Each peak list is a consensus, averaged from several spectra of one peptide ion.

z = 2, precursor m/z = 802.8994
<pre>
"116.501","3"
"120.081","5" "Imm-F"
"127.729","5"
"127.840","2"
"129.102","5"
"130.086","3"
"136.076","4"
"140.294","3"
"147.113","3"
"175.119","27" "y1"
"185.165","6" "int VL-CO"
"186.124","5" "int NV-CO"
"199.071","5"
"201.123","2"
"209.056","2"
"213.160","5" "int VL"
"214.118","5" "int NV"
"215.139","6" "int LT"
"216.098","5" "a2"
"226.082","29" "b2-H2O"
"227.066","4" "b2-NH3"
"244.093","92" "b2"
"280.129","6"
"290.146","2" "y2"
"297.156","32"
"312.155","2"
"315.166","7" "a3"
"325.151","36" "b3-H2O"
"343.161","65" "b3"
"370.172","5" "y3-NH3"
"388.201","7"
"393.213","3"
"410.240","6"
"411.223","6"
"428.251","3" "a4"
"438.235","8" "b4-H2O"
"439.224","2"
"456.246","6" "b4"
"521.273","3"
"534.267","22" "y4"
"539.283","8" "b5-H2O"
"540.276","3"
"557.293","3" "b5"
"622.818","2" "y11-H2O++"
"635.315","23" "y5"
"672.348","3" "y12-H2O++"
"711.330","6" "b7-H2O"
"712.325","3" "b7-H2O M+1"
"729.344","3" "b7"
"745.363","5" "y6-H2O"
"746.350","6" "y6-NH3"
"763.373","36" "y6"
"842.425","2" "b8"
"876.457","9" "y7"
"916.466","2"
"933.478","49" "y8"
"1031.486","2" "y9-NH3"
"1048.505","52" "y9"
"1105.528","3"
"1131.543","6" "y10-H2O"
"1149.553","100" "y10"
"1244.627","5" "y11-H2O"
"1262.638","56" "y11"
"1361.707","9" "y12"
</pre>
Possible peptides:
- ENVLTDGIQTFPDR | 99%
Modifications: none; Molecular formula: C69H109N19O25; Backbone bonds with an ion: 11 of 13; Residues whose order the peaks leave open: E1-N2, F11-P12

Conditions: Source species: Escherichia coli. MS2 fragmentation method: HCD.